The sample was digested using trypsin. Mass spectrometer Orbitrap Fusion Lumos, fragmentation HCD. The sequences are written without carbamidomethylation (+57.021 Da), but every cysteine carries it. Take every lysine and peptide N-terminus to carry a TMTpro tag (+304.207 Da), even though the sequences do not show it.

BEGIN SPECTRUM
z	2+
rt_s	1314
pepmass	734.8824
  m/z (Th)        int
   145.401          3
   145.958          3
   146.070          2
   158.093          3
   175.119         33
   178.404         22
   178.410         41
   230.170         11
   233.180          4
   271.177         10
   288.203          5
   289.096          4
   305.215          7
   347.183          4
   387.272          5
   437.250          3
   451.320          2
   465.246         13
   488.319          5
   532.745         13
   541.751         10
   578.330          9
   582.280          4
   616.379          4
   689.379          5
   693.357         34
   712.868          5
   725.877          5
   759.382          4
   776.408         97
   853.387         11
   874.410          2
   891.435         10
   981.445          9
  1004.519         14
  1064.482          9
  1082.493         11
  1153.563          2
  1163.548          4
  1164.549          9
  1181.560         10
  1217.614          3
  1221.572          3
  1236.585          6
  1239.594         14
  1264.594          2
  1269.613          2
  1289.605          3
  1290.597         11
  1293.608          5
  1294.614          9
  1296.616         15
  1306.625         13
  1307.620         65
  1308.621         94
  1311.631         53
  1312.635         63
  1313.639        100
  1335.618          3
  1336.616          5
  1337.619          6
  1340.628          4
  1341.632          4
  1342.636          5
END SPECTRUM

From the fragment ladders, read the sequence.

The precursor m/z of 734.8824 at charge 2+ translates to a neutral mass of 1467.750 Da.

y series (read from the C-terminus; start 19.018, water plus a proton):
y1 175.119: +156.101 = R
y2 288.203: +113.084 = L/I
y3 387.272: +99.069 = V
y4 488.319: +101.047 = T
y5 616.379: +128.060 = Q
y6 776.408: +160.029 = C(+57.02)
y7 891.435: +115.027 = D
y8 1004.519: +113.084 = L/I
What remains between the final y ion and the whole peptide (MH+)? 464.24 = C(+57.02) with the terminal +304.21

From the N-terminus, the b series, with one proton (1.007) as its origin:
b1 465.246: +464.239 = C(+57.02) with the terminal +304.21
b2 578.330: +113.084 = L/I
b3 693.357: +115.027 = D
b4 853.387: +160.030 = C(+57.02)
b5 981.445: +128.058 = Q
b6 1082.493: +101.048 = T
b7 1181.560: +99.067 = V
Interval from the last b ion to the full peptide (MH+ less H2O): 269.19 = a gap (could be L/I + R, in either order)

The peptide matched here is CLDCQTVIR; its mass is calculated as 1467.750 Da. The ladders do not distinguish L from I.

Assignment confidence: 99%
Ion assignments: 158.093: y1-NH3 | 175.119: y1 | 271.177: y2-NH3 | 288.203: y2 | 305.215: whole tag | 387.272: y3 | 437.250: a1 | 465.246: b1 | 488.319: y4 | 578.330: b2 | 616.379: y5 | 693.357: b3 | 725.877: precursor-H2O²⁺ | 759.382: y6-NH3 | 776.408: y6 | 853.387: b4 | 874.410: y7-NH3 | 891.435: y7 | 981.445: b5 | 1004.519: y8 | 1064.482: b6-H2O | 1082.493: b6 | 1153.563: a7 | 1163.548: b7-H2O | 1181.560: b7